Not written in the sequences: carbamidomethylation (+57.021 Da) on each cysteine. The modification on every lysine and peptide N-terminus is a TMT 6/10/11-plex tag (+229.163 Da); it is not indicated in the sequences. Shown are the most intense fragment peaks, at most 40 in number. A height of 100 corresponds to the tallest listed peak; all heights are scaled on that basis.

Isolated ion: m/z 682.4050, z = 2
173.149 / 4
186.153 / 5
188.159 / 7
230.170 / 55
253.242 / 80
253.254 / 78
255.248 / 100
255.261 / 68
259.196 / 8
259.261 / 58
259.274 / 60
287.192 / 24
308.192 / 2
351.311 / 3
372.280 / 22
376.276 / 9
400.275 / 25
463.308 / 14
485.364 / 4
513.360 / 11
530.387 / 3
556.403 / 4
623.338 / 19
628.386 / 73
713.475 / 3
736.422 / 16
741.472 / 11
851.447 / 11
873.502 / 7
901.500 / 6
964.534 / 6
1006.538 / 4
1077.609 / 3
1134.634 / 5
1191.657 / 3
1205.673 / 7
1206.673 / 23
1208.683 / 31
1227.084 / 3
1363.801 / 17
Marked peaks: 376.28 = y1+ | 463.31 = y2+ | 623.34 = y3+ | 736.42 = y4+ | 851.45 = y5+ | 964.53 = y6+ | 1077.61 = y7+ | 287.19 = b1+ | 400.28 = b2+ | 513.36 = b3+ | 628.39 = b4+ | 741.47 = b5+ | 901.50 = b6+ | 259.20 = a1+ | 372.28 = a2+ | 485.36 = a3+ | 713.48 = a5+ | 873.50 = a6+ | 1363.80 = parent+ | 230.17 = cleaved tag
Hits:
- GLLDLCSK | 0.99
Modifications: only the fixed ones
Share of listed intensity explained: 39%
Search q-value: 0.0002
Taxon: Mytilus galloprovincialis
Residues the ladder does not order: none

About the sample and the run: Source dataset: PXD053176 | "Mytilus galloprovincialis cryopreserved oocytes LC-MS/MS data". The biological source of the sample is Mytilus galloprovincialis. Proteolysis: trypsin. MS/MS acquired on LTQ Orbitrap Elite.